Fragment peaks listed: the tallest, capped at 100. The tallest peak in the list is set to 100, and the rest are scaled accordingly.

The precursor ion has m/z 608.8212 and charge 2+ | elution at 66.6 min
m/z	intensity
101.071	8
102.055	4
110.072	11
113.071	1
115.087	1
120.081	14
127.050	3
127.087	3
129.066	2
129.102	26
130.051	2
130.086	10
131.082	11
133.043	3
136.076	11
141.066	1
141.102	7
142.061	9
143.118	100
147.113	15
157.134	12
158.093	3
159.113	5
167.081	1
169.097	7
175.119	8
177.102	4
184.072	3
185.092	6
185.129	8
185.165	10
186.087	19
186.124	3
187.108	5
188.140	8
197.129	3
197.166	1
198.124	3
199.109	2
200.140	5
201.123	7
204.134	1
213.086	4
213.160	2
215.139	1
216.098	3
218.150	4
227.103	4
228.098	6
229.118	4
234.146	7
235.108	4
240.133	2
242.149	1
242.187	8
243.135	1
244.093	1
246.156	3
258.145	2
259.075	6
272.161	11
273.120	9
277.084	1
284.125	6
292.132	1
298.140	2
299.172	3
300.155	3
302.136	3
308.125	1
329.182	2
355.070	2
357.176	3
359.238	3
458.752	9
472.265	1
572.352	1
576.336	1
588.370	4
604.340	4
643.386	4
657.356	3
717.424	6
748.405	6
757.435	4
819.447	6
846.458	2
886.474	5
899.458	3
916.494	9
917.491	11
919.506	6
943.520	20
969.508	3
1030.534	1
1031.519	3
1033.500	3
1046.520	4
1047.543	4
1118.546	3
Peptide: [Carbamidomethyl]-LEGFHTQISK
Confidence: 0.65
Annotated peaks: 101.071 (immonium Q); 102.055 (immonium E); 110.072 (immonium H); 120.081 (immonium F); 129.102 (y1-H2O); 130.086 (y1-NH3); 143.118 (a1); 147.113 (y1); 234.146 (y2); 272.161 (a2); 300.155 (b2); 329.182 (a3); 357.176 (b3); 576.336 (y5); 899.458 (y8-H2O); 917.491 (y8); 1046.520 (y9)

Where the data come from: The sample was prepared from Homo sapiens. For digestion, trypsin was used. Acquisition: HCD on Q Exactive.